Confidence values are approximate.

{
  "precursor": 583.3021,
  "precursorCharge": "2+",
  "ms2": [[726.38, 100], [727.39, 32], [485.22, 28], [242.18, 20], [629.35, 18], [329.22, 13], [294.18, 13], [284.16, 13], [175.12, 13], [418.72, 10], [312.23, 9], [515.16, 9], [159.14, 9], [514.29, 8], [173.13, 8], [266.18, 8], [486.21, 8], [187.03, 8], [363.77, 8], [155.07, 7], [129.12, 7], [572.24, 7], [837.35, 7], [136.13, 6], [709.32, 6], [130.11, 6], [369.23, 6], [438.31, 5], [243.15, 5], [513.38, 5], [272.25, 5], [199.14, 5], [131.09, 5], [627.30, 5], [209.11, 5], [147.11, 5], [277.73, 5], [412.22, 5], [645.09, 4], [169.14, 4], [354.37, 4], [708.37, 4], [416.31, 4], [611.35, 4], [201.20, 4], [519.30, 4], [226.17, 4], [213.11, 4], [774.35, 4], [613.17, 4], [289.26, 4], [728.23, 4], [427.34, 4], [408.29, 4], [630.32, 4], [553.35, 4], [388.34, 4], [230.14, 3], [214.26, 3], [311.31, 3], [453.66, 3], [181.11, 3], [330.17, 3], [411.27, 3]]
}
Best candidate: [Ammonia-loss]-QSIQPGSPVNR
Confidence: secure, 99%
Mods: ammonia loss on the N-terminus
Molecular formula: C49H80N16O17
Precursor mass error: +0.8 ppm
Matched intensity: 54%
Backbone bonds with an ion: 9 of 10
From protein: Plexin-B1 (Plxnb1, Q8CJH3)
Residues: 445-455
Taxon: Mus musculus
Peak annotations:
y1 175.12
b2-H2O 181.11
b2 199.14
a3 284.16
y2 289.26
b3-H2O 294.18
b3 312.23
y3 388.34
a4 412.22
y8-H2O++ 418.72
y4 485.22
y4 M+1 486.21
b5-H2O 519.30
y5 572.24
y6-H2O 611.35
y6 629.35
y6 M+1 630.32
y7-H2O 708.37
y7-NH3 709.32
y7 726.38
y7 M+1 727.39

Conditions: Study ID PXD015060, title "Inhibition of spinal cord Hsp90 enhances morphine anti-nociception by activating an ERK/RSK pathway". The biological material was derived from Mus musculus. Recorded for this sample: material: spinal cord lysate; extract: SDS-PAGE gel slice, in-gel trypsin digest. The mass spectrometer was Orbitrap Fusion Lumos. The fragment scans are low resolution (about ±0.5 m/z).